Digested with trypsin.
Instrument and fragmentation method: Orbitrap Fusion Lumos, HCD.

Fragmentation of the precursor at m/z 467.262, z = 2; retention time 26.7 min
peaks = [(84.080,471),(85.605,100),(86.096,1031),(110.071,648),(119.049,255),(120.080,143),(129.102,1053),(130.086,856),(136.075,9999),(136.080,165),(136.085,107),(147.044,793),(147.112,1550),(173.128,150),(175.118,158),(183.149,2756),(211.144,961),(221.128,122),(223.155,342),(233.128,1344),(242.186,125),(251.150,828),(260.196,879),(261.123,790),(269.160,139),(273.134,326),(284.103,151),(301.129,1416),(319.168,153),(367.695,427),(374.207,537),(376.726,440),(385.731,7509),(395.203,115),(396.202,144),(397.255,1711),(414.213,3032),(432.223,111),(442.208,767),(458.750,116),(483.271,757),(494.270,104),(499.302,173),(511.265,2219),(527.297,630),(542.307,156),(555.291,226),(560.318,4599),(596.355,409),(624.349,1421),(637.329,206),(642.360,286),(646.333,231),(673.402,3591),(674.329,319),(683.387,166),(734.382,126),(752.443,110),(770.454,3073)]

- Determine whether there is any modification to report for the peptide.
  No modification to report.

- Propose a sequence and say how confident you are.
  YPIYHIK
Chance of being right: 99%

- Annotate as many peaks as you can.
    147.11 y1
  260.20 y2
  397.26 y3
  560.32 y4
  673.40 y5
  770.45 y6
  385.73 y6++
  261.12 b2
  374.21 b3
  674.33 b5
  129.10 y1-H2O
  130.09 y1-NH3
  242.19 y2-H2O
  542.31 y4-H2O
  233.13 a2
  646.33 a5
  458.75 prec-NH3++
  183.15 internal PI-CO
  211.14 internal PI
  223.16 internal HI-CO
  251.15 internal HI
  273.13 internal YH-CO
  301.13 internal YH
  414.21 internal IYH
  511.27 internal PIYH
  527.30 internal IYHI
  624.35 internal PIYHI
  84.08 immonium K-NH3
  86.10 immonium L/I
  110.07 immonium H
  136.08 immonium Y

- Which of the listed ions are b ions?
  b2, b3 and b5.

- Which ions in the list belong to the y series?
  y1, y2, y3, y4, y5 and y6.